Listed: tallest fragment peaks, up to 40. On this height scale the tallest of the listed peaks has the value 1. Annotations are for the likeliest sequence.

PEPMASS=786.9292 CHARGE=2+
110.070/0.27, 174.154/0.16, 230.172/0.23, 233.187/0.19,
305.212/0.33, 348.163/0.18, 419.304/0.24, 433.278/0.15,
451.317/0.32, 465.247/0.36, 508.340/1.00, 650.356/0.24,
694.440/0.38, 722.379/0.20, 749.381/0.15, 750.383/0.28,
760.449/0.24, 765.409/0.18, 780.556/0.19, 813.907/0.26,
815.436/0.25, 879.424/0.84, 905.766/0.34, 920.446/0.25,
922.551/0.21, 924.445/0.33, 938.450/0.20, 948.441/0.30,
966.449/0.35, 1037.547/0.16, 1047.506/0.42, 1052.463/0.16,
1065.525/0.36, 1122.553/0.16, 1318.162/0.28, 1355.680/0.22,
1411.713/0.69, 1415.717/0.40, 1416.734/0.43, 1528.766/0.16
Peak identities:
  451.32 y1
  508.34 y2
  694.44 y4
  922.55 y6
  465.25 b1
  750.38 b4
  879.42 b5
  966.45 b6
  1065.53 b7
  1122.55 b8
  948.44 b6-H2O
  1047.51 b7-H2O
  722.38 a4
  305.21 intact tag
Possible identities:
* [TMTpro]-C[Carbamidomethyl]GEVESVGK[TMTpro], probability 0.99
Modified residues: a TMTpro tag on the N-terminus, carbamidomethylation on C1 and a TMTpro tag on K9; Calculated mass: 1571.8474 Da; Precursor mass error: -2.3 ppm; Matched intensity: 46%; Protein match: Importin-13 (IPO13, O94829); Residues: 848-856; Species: Homo sapiens; Measured neutral mass: 1571.844 Da; Order not fixed by the main ion series: G2-E3

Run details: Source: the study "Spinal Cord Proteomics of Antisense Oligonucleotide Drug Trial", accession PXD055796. Sample origin: Homo sapiens. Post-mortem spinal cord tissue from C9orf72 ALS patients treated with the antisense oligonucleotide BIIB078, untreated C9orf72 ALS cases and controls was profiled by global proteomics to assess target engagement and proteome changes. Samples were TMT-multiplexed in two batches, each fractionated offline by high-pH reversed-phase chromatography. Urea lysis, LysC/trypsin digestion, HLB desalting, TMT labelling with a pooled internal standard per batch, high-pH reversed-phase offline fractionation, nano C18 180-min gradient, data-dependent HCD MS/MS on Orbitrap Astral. The sample: run type: fraction series; material: spinal cord tissue; extract: high-pH reversed-phase peptide fraction; fraction: 60. Proteolytic enzyme: trypsin. Spectra were acquired by HCD fragmentation; the instrument was Orbitrap Astral.